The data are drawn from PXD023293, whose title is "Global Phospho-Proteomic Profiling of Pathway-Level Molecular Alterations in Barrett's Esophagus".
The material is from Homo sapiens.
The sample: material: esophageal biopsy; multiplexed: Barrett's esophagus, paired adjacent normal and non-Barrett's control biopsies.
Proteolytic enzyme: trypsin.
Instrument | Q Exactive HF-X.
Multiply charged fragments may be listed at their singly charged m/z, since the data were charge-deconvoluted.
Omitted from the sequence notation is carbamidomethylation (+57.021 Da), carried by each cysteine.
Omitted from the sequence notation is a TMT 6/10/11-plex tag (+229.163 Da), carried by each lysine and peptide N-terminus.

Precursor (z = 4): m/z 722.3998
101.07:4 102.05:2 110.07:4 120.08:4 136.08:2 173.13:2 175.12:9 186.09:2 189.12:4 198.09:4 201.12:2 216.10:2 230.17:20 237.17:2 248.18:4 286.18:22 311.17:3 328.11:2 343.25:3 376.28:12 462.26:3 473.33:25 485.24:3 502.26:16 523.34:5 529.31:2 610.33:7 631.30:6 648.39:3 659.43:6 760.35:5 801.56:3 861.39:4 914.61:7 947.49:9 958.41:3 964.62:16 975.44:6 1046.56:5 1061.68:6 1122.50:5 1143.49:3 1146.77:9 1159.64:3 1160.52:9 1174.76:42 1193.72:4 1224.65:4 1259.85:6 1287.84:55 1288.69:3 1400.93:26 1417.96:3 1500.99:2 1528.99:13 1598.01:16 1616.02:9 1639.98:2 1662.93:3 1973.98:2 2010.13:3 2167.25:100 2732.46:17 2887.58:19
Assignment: VIKDFMIQGGDFTRGDGTGGK
Conf.: 0.90
PTMs: only the fixed ones
Chemical formula: C119[13C]12H211N30[15N]3O37S
Monoisotopic mass: 2885.5678 Da
Precursor error: +0.8 ppm
Intensity explained: 10%
Bonds covered: 5 of 20
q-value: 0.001
Protein: Peptidyl-prolyl cis-trans isomerase B (PPIB, P23284)
Precursor neutral mass: 2885.570 Da
Residues the ladder does not order: V1-D4, M6-D11, F12-D16, G17-G20
Ions assigned:
230.17 → intact tag
376.28 → y(1)
914.61 → b(4)
1061.68 → b(5)
1224.65 → y(10)
101.07 → Imm-Q
120.08 → Imm-F
648.39 → y(5)
1662.93 → b(11)